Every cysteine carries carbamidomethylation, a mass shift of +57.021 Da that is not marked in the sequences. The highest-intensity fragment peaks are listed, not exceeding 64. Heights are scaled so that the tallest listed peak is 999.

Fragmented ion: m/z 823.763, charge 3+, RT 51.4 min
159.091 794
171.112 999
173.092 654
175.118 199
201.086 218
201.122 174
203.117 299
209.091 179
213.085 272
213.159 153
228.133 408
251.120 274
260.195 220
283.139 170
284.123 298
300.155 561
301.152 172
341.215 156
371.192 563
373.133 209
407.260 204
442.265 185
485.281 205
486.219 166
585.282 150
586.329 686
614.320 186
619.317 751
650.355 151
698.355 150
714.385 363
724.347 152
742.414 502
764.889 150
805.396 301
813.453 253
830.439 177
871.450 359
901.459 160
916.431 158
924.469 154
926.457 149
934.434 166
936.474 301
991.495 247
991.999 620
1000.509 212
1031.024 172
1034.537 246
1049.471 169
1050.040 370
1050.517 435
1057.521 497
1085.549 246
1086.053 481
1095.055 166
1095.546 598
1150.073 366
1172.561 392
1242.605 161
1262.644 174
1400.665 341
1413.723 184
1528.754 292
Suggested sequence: GLEAVQTEIKDLDWESTFFLK
How sure: 90%
PTMs: none | Chemical formula: C114H173N25O36 | Calculated monoisotopic mass: 2468.2475 Da | Bonds covered: 13 of 20 | Precursor neutral mass: 2468.267 Da
Marked peaks: y2 +LK at 260.195, y3 +F at 407.260, y6 +STF at 742.414, y7 +E at 871.450, y8 +W at 1057.521, y9 +D at 1172.561, y11 +DL at 1400.665, y12 +K at 1528.754, y12++ at 764.889, y15++ +TEI at 936.474, y16++ +Q at 1000.509, y17++ +V at 1050.040, y18++ +A at 1085.549, y19++ +E at 1150.073, b2 +GL at 171.112, b3 +E at 300.155, b4 +A at 371.192, y16-H2O++ at 991.495, y16-NH3++ at 991.999, b9-NH3 at 924.469, b13-NH3++ at 698.355, int(EA-CO) at 173.092, int(EA) at 201.086, int(VQ) at 228.133, W immonium at 159.091, y18++ iso1 at 1086.053

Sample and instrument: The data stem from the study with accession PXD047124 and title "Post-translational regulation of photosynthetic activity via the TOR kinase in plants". The sample derives from Nicotiana benthamiana. The sample: material: leaf; treatment: AZD-8055 (TOR inhibitor); dose: 10 µM. The proteins were cleaved with trypsin. The instrument was Q Exactive, and the fragmentation method was HCD.